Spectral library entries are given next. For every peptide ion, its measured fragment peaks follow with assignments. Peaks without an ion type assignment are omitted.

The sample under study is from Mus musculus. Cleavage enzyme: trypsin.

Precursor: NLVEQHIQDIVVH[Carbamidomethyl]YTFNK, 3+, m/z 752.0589
101.071 16 Q immonium
102.055 15 E immonium
110.072 53 H immonium
120.081 78 F immonium
129.102 100 y1-18
130.087 19 y1-17
136.076 72 Y immonium
147.112 28 y1
200.139 93 a2
228.134 59 b2
261.155 12 y2
327.203 18 b3
509.272 13 y4
672.332 15 y5
676.346 17 y16^3+
835.935 21 y13^2+
866.416 24 y6
891.451 13 y14-17^2+
964.491 21 y15^2+
1014.018 24 y16^2+
1420.724 14 y11
ID confidence: probable, 90%